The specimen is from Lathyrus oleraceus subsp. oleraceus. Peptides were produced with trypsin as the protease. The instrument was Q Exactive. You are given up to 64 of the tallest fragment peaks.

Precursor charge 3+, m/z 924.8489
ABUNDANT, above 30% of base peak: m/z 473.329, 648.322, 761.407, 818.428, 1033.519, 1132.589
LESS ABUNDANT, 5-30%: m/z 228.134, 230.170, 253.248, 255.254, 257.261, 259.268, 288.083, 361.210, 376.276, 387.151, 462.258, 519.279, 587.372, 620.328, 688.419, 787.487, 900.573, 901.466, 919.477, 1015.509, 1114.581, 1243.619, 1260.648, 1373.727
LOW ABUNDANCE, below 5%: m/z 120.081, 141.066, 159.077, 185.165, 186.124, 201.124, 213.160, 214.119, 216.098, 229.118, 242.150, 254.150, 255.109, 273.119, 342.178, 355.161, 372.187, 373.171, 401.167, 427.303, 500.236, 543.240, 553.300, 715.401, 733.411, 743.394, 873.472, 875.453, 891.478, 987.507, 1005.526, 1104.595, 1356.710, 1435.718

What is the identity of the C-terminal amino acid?
K (lysine).

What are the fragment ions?
141.066 (internal TG-H2O); 159.077 (internal TG); 185.165 (internal IV-CO); 186.124 (internal NV-CO); 201.124 (internal VT); 213.160 (internal IV); 214.119 (internal NV); 216.098 (internal TN); 228.134 (internal VQ); 229.118 (internal DL); 230.170 (tag ion); 242.150 (internal QI); 255.109 (internal GTN-H2O); 273.119 (internal GTN); 288.083 (internal GDD); 342.178 (internal NVQ); 361.210 (b1+); 372.187 (internal GTNV); 376.276 (y1+); 387.151 (internal VGDD); 401.167 (internal GDDL); 462.258 (b2+); 473.329 (y2+); 519.279 (b3+); 587.372 (y3+); 620.328 (a4+); 648.322 (b4+); 688.419 (y4+); 733.411 (a5+); 743.394 (b5-H2O+); 761.407 (b5+); 787.487 (y5+); 818.428 (b6+); 891.478 (a7+); 900.573 (y6+); 901.466 (b7-H2O+); 919.477 (b7+); 1005.526 (a8+); 1015.509 (b8-H2O+); 1033.519 (b8+); 1104.595 (a9+); 1114.581 (b9-H2O+); 1132.589 (b9+); 1243.619 (b10-NH3+); 1260.648 (b10+); 1356.710 (b11-NH3+); 1373.727 (b11+)

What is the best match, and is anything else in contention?
(tmt)-MTGEIGTNVQIVGDDLLVTNPK(tmt)
Match confidence: firm
Close rivals: none found

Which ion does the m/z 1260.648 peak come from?
m/z 1260.648 is due to b10+, that is, the first 10 residues (MTGEIGTNVQ), charge 1+.

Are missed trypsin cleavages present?
The peptide contains none.

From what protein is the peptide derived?
phosphopyruvate hydratase (KIW84_031434, A0A9D4XT24, Pisum sativum), residues 314 to 335.